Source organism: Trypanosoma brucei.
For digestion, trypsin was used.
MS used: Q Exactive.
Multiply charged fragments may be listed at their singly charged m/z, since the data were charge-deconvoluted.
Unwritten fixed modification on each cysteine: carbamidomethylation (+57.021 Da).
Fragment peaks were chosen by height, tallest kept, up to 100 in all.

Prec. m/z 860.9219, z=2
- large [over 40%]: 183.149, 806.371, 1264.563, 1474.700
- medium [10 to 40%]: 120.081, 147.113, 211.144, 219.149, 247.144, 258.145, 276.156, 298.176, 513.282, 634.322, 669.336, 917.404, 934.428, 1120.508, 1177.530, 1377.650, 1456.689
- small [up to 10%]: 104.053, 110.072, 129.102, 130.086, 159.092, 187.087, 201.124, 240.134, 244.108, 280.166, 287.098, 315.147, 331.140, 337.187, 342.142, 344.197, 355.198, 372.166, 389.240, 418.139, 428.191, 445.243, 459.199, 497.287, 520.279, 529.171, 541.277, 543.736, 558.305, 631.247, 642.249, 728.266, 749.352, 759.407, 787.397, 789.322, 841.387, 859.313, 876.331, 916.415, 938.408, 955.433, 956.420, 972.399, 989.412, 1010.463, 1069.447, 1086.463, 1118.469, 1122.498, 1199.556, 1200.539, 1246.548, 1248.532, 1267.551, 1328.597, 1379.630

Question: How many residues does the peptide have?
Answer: Residue count: 15.

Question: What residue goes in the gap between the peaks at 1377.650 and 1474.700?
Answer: gap=97.050; residue=proline (P); residue mass=97.053

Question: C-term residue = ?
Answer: Lysine, K.

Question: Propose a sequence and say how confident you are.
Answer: FVPISGWQGDNMIEK
Assignment confidence: 99%

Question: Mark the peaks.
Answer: y1 = 147.113, y2 = 276.156, y3 = 389.240, y4 = 520.279, y5 = 634.322, y6 = 749.352, y7 = 806.371, y8 = 934.428, y9 = 1120.508, y10 = 1177.530, y11 = 1264.563, y12 = 1377.650, y13 = 1474.700, b2 = 247.144, b3 = 344.197, y1-H2O = 129.102, y1-NH3 = 130.086, y2-H2O = 258.145, y8-H2O = 916.415, y8-NH3 = 917.404, y11-H2O = 1246.548, y13-H2O = 1456.689, a2 = 219.149, internal-PI-CO = 183.149, internal-IS = 201.124, internal-PI = 211.144, internal-GW = 244.108, internal-PIS-H2O = 280.166, internal-GDN = 287.098, internal-PIS = 298.176, internal-WQ = 315.147, internal-SGW = 331.140, internal-PISG = 355.198, internal-GWQ = 372.166, internal-GDNM = 418.139, internal-SGWQ = 459.199, internal-PISGW = 541.277, internal-PISGWQ = 669.336, M immonium = 104.053, F immonium = 120.081, W immonium = 159.092

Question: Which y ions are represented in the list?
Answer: y1, y2, y3, y4, y5, y6, y7, y8, y9, y10, y11, y12 and y13.

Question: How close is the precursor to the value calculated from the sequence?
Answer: Theory gives m/z 860.9218; the error is then +0.1 ppm.